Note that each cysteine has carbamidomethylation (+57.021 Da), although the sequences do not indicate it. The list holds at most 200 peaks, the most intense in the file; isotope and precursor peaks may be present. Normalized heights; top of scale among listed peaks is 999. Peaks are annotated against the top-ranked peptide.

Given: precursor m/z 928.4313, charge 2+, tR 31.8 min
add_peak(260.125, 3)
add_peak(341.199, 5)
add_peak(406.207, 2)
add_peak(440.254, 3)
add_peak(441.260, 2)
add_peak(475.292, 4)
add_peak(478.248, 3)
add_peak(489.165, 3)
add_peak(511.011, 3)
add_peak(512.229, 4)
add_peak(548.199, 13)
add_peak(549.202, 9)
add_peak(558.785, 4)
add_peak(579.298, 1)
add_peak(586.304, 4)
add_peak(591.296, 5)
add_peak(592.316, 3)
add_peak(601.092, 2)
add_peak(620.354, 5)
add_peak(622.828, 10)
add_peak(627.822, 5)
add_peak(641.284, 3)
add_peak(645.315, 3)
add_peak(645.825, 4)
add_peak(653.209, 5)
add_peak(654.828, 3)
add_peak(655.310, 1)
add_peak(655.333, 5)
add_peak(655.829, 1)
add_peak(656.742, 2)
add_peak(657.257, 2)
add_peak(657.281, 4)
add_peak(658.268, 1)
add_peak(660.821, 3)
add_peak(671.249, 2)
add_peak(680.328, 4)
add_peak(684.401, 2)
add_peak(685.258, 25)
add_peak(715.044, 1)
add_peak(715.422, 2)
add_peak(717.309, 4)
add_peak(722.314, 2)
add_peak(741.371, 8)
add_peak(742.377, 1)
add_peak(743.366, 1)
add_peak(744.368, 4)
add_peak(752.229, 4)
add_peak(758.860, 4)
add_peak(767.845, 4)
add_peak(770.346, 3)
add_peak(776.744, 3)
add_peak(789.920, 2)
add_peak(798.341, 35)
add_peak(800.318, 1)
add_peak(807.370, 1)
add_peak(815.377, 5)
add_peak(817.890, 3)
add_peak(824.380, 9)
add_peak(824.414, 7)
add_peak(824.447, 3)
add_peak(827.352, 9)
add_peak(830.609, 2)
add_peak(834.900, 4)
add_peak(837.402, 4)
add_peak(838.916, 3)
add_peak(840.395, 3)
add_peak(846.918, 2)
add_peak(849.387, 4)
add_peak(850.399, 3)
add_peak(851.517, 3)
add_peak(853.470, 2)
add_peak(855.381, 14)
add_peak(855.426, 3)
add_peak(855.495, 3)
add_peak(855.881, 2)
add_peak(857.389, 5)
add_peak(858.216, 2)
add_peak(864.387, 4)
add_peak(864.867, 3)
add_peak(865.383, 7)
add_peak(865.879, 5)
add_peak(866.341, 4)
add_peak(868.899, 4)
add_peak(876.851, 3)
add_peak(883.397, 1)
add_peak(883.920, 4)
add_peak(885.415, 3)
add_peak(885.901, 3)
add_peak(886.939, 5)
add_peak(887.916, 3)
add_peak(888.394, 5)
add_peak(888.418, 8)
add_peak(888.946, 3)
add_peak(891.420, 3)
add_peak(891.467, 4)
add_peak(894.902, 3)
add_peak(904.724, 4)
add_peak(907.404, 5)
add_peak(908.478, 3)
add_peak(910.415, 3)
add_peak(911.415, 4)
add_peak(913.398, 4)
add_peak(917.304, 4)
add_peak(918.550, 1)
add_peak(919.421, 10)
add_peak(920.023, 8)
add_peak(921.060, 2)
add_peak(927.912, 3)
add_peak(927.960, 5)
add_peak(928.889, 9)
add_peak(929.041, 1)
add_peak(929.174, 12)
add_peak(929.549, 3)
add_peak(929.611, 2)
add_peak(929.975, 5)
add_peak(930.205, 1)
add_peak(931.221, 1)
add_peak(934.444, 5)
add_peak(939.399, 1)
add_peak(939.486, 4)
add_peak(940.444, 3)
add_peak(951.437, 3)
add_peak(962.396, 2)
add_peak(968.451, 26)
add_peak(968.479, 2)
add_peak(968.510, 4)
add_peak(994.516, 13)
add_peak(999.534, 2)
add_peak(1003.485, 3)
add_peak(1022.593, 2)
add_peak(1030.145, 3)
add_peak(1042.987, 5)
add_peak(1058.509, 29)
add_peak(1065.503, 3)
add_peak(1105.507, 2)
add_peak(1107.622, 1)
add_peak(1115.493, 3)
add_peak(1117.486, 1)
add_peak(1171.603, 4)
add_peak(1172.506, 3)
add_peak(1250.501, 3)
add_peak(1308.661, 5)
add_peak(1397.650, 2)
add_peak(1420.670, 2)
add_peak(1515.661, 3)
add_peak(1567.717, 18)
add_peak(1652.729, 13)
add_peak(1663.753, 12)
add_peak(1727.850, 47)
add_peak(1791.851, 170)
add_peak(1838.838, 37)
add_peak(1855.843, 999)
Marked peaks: 440.254 = y4, 741.371 = y7 +GPM[Oxidation], 888.394 = y8 +M[Oxidation], 1058.509 = y10 +GI, 1171.603 = y11 +L, 586.304 = y11++, 1308.661 = y12 +H, 654.828 = y12++, 849.387 = y15++ +EME, 548.199 = b5, 685.258 = b6 +H, 798.341 = b7 +L, 968.451 = b9 +GI, 1115.493 = b10 +M[Oxidation], 1172.506 = b11 +G, 1515.661 = b14 +PM[Oxidation]V, 1652.729 = b15 +H, 855.381 = b16++ +G, 994.516 = y10-CH4SO, 622.828 = y12-CH4SO++, 1420.670 = y13-NH3, 840.395 = y15-H2O++, 260.125 = a3, 770.346 = a7, 919.421 = precursor-H2O++, 1855.843 = precursor, 549.202 = b5 13C, 655.333 = y12++ 13C, 742.377 = y7 13C, 855.881 = b16++ 13C
Assignment: SAEMEHLGIM[Oxidation]GPM[Oxidation]VHGK
Posterior probability: 90%
Mods: oxidation on M10 and oxidation on M13
Mass error: +2.9 ppm
From protein: ferroxidase (cp, A0A6P6J1W4)
Order taken from the database: S1-A2, E3-E5, G8-I9, P12-M13

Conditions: Peptides were produced with trypsin as the protease. Data were collected on timsTOF Pro.